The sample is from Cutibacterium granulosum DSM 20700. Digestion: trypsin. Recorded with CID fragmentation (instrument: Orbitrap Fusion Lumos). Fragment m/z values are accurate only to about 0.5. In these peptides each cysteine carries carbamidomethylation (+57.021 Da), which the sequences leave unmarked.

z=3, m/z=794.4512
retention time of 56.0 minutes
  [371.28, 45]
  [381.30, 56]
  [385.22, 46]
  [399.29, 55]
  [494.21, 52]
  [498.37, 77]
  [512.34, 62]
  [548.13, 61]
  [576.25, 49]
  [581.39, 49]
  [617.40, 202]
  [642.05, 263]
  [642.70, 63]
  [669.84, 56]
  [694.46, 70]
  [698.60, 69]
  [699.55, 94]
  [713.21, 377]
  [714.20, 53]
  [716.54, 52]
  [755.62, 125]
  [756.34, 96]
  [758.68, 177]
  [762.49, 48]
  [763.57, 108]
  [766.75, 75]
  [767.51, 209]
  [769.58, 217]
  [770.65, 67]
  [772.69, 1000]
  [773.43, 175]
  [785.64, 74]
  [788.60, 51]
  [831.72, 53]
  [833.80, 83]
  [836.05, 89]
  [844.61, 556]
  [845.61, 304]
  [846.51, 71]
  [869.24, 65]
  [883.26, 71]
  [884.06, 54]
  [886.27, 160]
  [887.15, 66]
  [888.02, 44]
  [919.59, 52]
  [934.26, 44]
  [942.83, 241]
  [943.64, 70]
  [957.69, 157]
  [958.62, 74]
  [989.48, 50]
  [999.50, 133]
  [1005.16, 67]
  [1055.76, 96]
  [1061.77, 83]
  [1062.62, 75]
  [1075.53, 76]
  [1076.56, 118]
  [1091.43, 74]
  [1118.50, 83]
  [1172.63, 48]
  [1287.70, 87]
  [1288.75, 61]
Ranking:
* VTALLLTHGHEDHIGAVPFLLK: 99%
Modified residues: none | Chemical formula: C111H177N29O29 | Calculated mass: 2380.3267 Da | Intensity explained: 49% | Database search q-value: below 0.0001 | Protein match: Ribonuclease J (rnj, U1EUU8) | Location: 93-114
Assigned peaks: b4 385.22; b5 498.37; y5 617.40; y12++ 669.84; b7-H2O 694.46; y6-NH3 699.55; b13++ 713.21; y6 716.54; b14++ or y7-H2O 769.58; b16++ 833.80; y8 844.61; y8 isotope 845.61; b17++ 883.26; y16++ 886.27; y17++ 942.83; y9 957.69; y9 isotope 958.62; y18++ 999.50; b19++ 1005.16; y19++ 1055.76; b20++ 1061.77; y10-H2O 1076.56; y20++ 1091.43; b21++ 1118.50; b11 1172.63; b12 1287.70; b12 isotope 1288.75